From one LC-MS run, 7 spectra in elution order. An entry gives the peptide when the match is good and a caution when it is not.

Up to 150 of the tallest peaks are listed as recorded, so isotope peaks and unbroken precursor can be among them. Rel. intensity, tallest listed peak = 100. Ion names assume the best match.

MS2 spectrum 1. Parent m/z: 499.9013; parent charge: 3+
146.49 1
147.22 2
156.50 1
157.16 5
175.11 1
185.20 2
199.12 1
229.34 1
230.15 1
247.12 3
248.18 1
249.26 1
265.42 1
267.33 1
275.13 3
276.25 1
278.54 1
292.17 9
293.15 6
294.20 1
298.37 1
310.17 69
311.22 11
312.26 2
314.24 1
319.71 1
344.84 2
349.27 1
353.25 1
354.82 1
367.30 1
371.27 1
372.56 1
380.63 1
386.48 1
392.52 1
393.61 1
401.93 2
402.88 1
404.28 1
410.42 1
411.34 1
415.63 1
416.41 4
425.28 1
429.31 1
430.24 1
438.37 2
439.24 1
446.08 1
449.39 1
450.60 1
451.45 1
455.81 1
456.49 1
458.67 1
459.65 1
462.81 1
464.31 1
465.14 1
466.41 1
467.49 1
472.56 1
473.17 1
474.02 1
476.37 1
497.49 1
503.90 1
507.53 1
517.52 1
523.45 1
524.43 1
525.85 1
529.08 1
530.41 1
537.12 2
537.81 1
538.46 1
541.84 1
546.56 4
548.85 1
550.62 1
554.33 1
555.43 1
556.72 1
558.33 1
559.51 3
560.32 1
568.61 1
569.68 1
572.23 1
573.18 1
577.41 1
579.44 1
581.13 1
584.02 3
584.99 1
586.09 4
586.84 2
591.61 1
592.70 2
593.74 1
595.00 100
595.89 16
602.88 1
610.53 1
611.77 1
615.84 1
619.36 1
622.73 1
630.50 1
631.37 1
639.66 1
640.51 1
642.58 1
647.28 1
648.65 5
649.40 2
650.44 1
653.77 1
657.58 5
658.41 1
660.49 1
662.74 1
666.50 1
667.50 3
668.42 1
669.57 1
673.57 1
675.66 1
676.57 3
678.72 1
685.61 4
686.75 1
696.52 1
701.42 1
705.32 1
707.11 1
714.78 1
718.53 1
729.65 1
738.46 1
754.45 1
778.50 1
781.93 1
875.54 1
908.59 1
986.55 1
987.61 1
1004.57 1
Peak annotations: 310.17 y2, 667.50 y5, 592.70 y9++, 657.58 y10++, 416.41 b7++, 595.00 b10++, 676.57 b11++, 292.17 y2-H2O, 584.02 y9-H2O++, 586.09 b10-H2O++, 157.16 a2, 668.42 y5 M+1
Best candidate: ALEHKVDLEDYK + a calcium ion in place of two protons (+37.947 Da) (site open)
Match confidence: 0.90

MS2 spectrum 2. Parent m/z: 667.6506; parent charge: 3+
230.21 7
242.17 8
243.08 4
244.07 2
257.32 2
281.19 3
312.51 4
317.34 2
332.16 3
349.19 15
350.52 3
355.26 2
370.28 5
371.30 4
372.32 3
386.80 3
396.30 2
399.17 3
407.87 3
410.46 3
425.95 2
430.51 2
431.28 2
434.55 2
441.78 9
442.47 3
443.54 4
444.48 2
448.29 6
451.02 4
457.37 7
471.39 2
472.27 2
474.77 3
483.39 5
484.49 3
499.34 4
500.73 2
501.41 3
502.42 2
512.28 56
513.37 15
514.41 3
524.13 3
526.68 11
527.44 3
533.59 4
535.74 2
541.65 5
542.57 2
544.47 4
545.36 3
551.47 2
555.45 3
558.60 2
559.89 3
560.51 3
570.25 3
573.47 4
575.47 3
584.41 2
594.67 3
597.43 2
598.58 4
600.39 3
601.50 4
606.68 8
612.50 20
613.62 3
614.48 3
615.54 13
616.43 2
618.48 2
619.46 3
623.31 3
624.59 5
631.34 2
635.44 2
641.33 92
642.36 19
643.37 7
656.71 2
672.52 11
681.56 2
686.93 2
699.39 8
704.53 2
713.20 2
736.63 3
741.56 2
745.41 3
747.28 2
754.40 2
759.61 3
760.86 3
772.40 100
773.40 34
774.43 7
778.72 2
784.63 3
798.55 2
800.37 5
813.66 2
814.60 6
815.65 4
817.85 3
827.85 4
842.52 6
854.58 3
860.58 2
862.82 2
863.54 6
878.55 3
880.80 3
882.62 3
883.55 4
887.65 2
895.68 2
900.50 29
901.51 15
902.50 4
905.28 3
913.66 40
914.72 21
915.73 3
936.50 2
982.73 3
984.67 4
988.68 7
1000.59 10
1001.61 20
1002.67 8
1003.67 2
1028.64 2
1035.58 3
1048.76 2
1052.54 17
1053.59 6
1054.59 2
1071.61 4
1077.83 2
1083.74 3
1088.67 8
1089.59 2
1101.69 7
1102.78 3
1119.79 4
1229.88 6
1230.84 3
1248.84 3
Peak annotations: 349.19 y2, 512.28 y3, 641.33 y4, 772.40 y5, 900.50 y6, 1001.61 y7, 242.17 b2, 370.28 b3, 483.39 b4, 612.50 b5, 699.39 b6, 913.66 b8, 1000.59 b9, 1101.69 b10, 615.54 b11++, 513.37 y3 M+1, 613.62 b5 M+1, 642.36 y4 M+1, 773.40 y5 M+1, 901.51 y6 M+1, 914.72 b8 M+1, 1002.67 y7 M+1, 1102.78 b10 M+1
Best candidate: IQKLESDVSTQMEYC(pam)R
Match confidence: 0.70

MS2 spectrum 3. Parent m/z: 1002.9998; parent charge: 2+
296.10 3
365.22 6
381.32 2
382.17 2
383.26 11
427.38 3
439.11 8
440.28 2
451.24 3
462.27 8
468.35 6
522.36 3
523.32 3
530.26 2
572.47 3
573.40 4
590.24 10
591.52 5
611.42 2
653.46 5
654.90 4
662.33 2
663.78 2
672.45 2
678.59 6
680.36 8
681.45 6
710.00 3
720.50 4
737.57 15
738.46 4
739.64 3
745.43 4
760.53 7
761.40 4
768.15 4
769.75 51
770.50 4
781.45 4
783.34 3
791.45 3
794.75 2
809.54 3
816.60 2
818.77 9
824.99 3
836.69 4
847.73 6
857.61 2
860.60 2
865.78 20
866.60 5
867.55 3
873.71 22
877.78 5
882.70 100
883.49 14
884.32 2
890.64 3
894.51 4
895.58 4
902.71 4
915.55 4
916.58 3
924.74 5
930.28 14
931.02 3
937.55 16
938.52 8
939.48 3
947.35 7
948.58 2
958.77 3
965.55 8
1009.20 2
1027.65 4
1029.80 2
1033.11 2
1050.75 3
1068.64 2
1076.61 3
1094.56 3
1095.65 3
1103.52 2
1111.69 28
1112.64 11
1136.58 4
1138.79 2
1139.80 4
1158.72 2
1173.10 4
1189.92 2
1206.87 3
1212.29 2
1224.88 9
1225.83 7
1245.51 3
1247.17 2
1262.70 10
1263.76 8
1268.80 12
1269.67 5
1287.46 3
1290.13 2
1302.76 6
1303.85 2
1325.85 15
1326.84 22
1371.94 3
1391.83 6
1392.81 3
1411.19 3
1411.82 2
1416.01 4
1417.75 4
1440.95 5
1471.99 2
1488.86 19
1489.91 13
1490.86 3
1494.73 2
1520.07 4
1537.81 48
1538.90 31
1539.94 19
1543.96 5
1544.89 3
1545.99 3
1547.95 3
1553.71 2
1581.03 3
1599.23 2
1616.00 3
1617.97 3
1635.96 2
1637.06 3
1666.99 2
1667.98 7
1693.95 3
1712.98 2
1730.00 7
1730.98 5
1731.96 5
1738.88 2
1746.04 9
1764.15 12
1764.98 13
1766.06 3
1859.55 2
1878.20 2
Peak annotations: 462.27 y4, 590.24 y5, 737.57 y6, 937.55 y8, 1111.69 y9, 1224.88 y10, 1325.85 y11, 1440.95 y12, 1537.81 y13, 769.75 y13++, 1666.99 y14, 1764.15 y15, 882.70 y15++, 468.35 b4, 680.36 b6, 781.45 b7, 894.51 b8, 1068.64 b9, 1139.80 b10, 1268.80 b11, 1543.96 b13, 1730.00 b15, 865.78 b15++, 930.28 b16++, 572.47 y5-H2O, 720.50 y6-NH3, 1746.04 y15-H2O, 873.71 y15-H2O++, 1050.75 b9-H2O, 1712.98 b15-NH3, 738.46 y6 M+1, 938.52 y8 M+1, 1112.64 y9 M+1, 1225.83 y10 M+1, 1269.67 b11 M+1, 1538.90 y13 M+1, 1544.89 b13 M+1, 1730.98 b15 M+1, 1764.98 y15 M+1
Best candidate: LKPEPDTLC(pam)AEFKADEK
Match confidence: 0.75

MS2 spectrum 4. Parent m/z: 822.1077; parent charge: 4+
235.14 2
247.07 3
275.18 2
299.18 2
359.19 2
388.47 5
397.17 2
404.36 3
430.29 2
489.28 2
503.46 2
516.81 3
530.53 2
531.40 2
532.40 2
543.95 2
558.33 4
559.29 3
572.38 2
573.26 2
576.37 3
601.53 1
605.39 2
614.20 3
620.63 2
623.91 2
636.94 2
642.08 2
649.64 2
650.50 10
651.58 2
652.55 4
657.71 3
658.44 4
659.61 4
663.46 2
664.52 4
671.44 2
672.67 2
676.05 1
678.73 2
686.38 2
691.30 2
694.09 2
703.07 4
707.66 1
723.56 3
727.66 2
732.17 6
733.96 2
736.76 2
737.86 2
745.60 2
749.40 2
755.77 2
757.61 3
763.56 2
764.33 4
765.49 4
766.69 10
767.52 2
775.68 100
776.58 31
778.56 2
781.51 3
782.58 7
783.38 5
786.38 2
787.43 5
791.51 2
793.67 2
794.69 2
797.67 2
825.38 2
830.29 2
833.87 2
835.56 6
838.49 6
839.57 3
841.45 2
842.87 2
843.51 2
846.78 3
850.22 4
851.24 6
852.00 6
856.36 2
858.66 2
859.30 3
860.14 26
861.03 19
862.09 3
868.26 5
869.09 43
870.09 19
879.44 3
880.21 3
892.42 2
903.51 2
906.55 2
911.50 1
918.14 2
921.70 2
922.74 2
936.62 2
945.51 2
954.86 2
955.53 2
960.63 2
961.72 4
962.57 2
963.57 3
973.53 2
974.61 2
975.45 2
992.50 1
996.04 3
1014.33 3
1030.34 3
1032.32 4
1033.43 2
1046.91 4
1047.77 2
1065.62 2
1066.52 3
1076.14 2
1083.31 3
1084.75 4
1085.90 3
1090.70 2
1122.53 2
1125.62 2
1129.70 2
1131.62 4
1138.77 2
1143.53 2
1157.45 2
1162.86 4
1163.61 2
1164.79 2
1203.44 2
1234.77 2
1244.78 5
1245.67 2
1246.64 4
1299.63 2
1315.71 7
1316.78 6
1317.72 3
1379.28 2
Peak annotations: 388.47 y3, 650.50 y5, 921.70 y8, 1084.75 y9, 1244.78 y10, 1315.71 y11, 775.68 y13++, 973.53 b8, 869.09 b14++, 766.69 y13-H2O++, 576.37 b5-H2O, 860.14 b14-H2O++, 651.58 y5 M+1, 1085.90 y9 M+1, 1245.67 y10 M+1, 1316.78 y11 M+1
Best candidate: EYEATLEDC(cam)C(cam)AKEDPHAC(cam)YATVFDKLK with a sodium ion in place of a proton (+21.982 Da) (unlocalised)
Match confidence: 0.90

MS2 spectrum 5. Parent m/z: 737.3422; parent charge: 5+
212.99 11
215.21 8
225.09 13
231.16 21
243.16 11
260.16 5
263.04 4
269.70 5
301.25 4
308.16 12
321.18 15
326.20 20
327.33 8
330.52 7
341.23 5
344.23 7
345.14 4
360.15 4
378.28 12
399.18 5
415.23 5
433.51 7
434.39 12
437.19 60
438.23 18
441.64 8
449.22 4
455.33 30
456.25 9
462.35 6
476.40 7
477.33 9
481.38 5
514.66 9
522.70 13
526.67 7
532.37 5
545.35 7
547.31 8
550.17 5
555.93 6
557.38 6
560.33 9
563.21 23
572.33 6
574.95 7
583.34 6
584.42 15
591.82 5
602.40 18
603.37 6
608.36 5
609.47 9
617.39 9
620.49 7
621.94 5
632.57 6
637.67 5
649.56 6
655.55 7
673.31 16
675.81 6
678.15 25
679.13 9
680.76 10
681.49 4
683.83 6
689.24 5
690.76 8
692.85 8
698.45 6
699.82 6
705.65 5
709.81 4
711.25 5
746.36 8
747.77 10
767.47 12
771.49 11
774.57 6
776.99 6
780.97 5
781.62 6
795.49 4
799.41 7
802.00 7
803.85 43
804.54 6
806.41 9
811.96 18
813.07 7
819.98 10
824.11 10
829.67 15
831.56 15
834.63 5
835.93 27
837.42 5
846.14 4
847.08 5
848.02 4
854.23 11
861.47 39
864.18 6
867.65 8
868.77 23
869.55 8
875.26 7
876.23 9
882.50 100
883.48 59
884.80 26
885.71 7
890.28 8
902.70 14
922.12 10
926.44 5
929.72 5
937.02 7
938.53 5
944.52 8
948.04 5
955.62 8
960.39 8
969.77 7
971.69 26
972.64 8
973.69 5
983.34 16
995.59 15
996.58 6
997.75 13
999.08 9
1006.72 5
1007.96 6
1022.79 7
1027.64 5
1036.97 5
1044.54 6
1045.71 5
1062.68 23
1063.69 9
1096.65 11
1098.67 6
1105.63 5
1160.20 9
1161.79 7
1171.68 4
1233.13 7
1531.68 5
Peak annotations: 321.18 y2, 434.39 y3, 563.21 y4, 678.15 y5, 882.50 y7, 995.59 y8, 1096.65 y9, 983.34 y17++, 868.77 y23+++, 922.12 y24+++, 243.16 b2, 344.23 b3, 747.77 b13++, 225.09 b2-H2O, 326.20 b3-H2O, 455.33 b4-H2O, 602.40 b5-H2O, 673.31 b6-H2O, 215.21 a2, 456.25 b4-H2O M+1, 603.37 b5-H2O M+1, 679.13 y5 M+1, 883.48 y7 M+1, 996.58 y8 M+1
Best candidate: ELTEFAKTC(cam)VADESHAGC(cam)DKSLHTLFGDELC(pam)K
Match confidence: 0.75

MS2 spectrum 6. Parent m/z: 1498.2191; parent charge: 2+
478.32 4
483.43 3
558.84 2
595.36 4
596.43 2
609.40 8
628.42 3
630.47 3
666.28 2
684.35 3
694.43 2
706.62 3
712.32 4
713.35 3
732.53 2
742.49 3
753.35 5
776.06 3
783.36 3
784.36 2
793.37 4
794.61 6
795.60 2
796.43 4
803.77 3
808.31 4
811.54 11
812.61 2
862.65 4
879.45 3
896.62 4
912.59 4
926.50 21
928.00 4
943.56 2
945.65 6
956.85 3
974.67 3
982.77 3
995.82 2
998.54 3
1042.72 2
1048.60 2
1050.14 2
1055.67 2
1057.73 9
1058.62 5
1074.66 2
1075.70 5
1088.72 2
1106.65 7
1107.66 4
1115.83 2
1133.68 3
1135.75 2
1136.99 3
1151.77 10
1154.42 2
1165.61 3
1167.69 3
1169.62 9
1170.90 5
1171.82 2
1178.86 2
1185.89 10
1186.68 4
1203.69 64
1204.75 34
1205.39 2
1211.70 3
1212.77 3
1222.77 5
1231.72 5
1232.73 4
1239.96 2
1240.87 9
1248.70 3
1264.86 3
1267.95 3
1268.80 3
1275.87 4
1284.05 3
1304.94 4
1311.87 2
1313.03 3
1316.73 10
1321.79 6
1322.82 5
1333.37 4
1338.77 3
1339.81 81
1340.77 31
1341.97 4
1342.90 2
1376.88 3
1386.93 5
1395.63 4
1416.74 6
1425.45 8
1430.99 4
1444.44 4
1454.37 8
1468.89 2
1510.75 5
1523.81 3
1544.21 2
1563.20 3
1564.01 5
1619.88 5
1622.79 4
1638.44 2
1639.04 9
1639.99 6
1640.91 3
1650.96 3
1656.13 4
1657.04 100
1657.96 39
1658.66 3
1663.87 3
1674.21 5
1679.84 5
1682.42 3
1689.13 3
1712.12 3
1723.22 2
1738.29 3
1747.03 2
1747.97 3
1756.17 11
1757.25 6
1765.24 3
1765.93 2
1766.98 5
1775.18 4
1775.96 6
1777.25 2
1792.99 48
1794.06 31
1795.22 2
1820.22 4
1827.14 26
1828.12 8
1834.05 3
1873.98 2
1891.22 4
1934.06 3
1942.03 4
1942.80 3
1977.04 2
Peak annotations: 609.40 y5, 896.62 y8, 1106.65 y10, 1203.69 y11, 1316.73 y12, 1657.04 y15, 1756.17 y16, 1827.14 y17, 1942.03 y18, 811.54 b7, 926.50 b8, 1169.62 b10, 1240.87 b11, 1339.81 b12, 1679.84 b15, 1792.99 b16, 879.45 y8-NH3, 1639.04 y15-H2O, 694.43 b6-H2O, 1151.77 b10-H2O, 1222.77 b11-H2O, 1321.79 b12-H2O, 1775.96 b16-NH3, 684.35 a6, 812.61 b7 M+1, 1107.66 y10 M+1, 1204.75 y11 M+1, 1340.77 b12 M+1, 1657.96 y15 M+1, 1757.25 y16 M+1, 1794.06 b16 M+1, 1828.12 y17 M+1
Best candidate: SHC(pam)IAEVDKDAVPENLPPLTADFAEDK
Match confidence: 0.70

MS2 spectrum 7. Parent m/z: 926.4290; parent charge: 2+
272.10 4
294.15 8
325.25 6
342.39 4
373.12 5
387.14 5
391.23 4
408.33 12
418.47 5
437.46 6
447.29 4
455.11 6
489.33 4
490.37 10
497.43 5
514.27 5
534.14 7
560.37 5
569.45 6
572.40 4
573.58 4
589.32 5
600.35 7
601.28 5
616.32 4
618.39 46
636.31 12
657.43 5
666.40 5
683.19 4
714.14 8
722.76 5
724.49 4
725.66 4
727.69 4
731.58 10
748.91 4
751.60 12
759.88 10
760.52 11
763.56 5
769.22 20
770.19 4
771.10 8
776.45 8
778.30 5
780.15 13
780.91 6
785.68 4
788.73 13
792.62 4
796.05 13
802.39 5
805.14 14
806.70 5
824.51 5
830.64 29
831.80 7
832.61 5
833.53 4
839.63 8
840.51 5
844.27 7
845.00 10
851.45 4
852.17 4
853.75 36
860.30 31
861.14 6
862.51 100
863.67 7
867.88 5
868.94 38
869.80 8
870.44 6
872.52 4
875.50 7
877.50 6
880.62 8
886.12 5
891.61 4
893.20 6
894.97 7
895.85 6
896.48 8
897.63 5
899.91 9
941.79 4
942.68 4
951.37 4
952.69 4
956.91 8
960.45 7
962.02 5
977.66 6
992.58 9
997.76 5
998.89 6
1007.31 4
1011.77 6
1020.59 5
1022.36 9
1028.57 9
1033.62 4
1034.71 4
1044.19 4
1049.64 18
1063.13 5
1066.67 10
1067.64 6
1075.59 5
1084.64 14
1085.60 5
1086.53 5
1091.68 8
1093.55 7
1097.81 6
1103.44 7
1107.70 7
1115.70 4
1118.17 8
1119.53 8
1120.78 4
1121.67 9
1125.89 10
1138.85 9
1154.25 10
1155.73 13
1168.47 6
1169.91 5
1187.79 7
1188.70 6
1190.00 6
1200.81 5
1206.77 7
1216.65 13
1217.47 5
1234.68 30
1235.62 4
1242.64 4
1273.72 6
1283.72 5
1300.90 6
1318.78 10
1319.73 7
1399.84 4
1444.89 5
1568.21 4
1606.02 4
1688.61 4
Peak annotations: 294.15 y2, 408.33 y3, 618.39 y5, 731.58 y6, 830.64 y7, 1084.64 y9, 1155.73 y10, 1318.78 y11, 769.22 y13++, 868.94 y15++, 1022.36 b9, 1234.68 b11, 1444.89 b13, 490.37 y8-H2O++, 1066.67 y9-H2O, 860.30 y15-H2O++, 1103.44 b10-H2O, 1216.65 b11-H2O, 1093.55 a10, 831.80 y7 M+1, 1085.60 y9 M+1, 1217.47 b11-H2O M+1, 1235.62 b11 M+1, 1319.73 y11 M+1
Best candidate: DAEAFYASEVLPINFK and a calcium ion in place of two protons (+37.947 Da), position not fixed by the fragments
Match confidence: 0.90

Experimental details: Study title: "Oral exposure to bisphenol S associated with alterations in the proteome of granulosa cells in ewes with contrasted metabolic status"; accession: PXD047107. The sample was sourced from Ovis aries. Granulosa cells lysed in SDS buffer; 50 µg protein run on SDS-PAGE, cut into 4 strips, in-gel reduced, alkylated, trypsin digested, C18 cleaned; nanoLC (C18, 90 min gradient) on LTQ Orbitrap Velos Pro, positive DDA top-20 CID. Protein digestion was performed with trypsin. The mass spectrometer was LTQ Orbitrap Velos. Expect fragment mass errors of up to 0.5 m/z.